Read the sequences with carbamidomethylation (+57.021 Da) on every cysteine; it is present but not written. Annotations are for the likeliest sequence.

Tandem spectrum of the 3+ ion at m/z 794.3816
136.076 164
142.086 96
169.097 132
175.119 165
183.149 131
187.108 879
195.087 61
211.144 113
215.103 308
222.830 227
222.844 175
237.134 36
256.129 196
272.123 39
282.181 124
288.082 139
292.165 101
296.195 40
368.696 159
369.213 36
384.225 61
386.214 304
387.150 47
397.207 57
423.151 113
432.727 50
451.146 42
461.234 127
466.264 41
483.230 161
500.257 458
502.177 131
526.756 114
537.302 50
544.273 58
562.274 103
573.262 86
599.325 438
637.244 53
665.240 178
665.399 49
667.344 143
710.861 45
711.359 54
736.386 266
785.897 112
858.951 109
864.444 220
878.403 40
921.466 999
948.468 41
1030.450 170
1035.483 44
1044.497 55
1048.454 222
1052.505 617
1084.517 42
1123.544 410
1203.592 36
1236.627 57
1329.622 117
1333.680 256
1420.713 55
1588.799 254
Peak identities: y1 +R (175.119); y3 +PN (386.214); y4 +N (500.257); y5 +V (599.325); y6 +H (736.386); y6++ (368.696); y7++ +G (397.207); y8 +A (864.444); y8++ (432.727); y9 +G (921.466); y9++ (461.234); y10 +M (1052.505); y10++ (526.756); y11 +A (1123.544); y11++ (562.274); y12 +L (1236.627); y13 +P (1333.680); y13++ (667.344); y14 +S (1420.713); y14++ (710.861); y16 +PA (1588.799); y17++ +K (858.951); b2 +DV (215.103); b3 +G (272.123); b4 +D (387.150); b5 +D (502.177); b6 +Y (665.240); b10 (1048.454); b11++ +P (573.262); b13 +LA (1329.622); y4-NH3 (483.230); y10-NH3 (1035.483); y16-H2O++ (785.897); b10-H2O (1030.450); a2 (187.108); a6 (637.244); PA internal (169.097); PL-CO internal (183.149); GH internal (195.087); PL internal (211.144); HV internal (237.134); PAS internal (256.129); PLA internal (282.181); GDD internal (288.082); YK internal (292.165); ASPL internal (369.213); KPAS internal (384.225); GDDY internal (451.146); PASPL internal (466.264); PASPLA internal (537.302); imm Y (136.076); y14++ isotope (711.359)
Peptide: DVGDDYKPASPLAMGAGHVNPNR
Assignment confidence: 99%
Mods: none
Chemical formula: C101H157N31O34S
Calculated monoisotopic mass: 2380.1230 Da
Intensity explained: 91%
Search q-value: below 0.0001
From protein: Subtilisin-like protease (KK1_002088, A0A151SM62)
Location: 494-516
Precursor neutral mass: 2380.123 Da

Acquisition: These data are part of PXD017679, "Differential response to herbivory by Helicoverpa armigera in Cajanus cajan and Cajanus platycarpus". The sample was taken from Cajanus cajan. Sample conditions: material: leaf. Proteolysis: trypsin. The instrument in this experiment was Q Exactive HF.